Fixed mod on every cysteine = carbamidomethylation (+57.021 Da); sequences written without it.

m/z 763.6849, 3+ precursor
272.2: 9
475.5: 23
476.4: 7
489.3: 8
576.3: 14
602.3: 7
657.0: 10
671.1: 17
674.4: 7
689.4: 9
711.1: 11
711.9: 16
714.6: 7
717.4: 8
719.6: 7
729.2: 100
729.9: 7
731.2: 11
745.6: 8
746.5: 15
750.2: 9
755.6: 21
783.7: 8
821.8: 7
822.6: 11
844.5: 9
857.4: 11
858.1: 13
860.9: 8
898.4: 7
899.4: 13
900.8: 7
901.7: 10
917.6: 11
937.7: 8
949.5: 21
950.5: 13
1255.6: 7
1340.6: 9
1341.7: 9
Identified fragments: {"489.3": "y4", "576.3": "y5", "689.4": "y6", "719.6": "b12^2", "900.8": "b15^2", "475.5": "b8^2 or y8^2", "671.1": "y11^2 or b11^2", "949.5": "y8 or b8", "1340.6": "y11 or b11"}
Matches:
* LNESDRYADEFPYLSPCGR, probability 0.90
Modifications: only the fixed ones
Molecular formula: C99H145N27O34S
Calculated monoisotopic mass: 2288.0168 Da
Error: +7.0 ppm
Bond coverage: 4 of 18
From protein: Uncharacterized protein (A0A8W8K186)
Residues: 80-98
Observed mass: 2288.033 Da

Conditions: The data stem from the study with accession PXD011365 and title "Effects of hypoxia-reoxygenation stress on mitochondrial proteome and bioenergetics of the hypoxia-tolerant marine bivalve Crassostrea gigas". Organism: Magallana gigas. The study asks how hypoxia-reoxygenation stress changes mitochondrial function and the mitochondrial proteome and phosphoproteome of the hypoxia-tolerant Pacific oyster. Gill mitochondria from oysters exposed to normoxia (control), 24 h hypoxia, or hypoxia followed by 1 h reoxygenation were analysed. Total mitochondrial proteome (n=3 per condition) and phosphoprotein-enriched fractions (n=5 per condition) were measured. Conditions of this sample: material: gill mitochondria; extract: phosphoprotein-enriched mitochondrial proteins. Digestion of the proteins employed trypsin. Fragments were measured at unit resolution, so match them within 0.5 m/z.